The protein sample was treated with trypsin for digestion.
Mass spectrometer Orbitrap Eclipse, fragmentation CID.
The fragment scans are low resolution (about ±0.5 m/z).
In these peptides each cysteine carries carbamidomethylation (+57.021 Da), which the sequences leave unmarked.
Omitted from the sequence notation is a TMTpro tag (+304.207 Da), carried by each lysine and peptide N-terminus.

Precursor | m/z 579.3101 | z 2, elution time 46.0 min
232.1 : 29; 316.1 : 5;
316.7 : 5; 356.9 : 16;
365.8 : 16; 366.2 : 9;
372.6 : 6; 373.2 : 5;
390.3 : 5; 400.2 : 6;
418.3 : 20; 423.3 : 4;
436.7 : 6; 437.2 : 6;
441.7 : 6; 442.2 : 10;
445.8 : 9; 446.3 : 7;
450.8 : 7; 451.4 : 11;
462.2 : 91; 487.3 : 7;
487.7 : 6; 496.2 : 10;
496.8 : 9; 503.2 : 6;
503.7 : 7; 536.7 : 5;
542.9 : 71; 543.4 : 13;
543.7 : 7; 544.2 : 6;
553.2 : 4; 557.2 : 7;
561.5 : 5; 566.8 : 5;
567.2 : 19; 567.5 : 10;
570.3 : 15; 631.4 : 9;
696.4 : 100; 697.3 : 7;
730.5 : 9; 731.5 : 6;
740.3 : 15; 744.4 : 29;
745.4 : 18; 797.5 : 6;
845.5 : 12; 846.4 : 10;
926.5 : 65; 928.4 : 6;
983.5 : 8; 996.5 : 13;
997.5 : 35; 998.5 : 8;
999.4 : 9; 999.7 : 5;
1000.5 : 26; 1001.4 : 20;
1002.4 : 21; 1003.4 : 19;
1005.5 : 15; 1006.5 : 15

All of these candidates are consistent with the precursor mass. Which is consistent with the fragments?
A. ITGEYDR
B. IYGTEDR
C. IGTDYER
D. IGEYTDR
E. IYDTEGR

E - IYDTEGR. b and y ions matched: 3 for A, 3 for B, 3 for C, 3 for D and 8 for E.

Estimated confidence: probable, 95%
What each peak is: 696.4 [b3], 462.2 [y4], 926.5 [b5], 232.1 [y2], 418.3 [b1], 570.3 [p-H2O^2], 740.3 [y6], 983.5 [b6], 697.3 [b3 13C], 797.5 [b4], 390.3 [a1]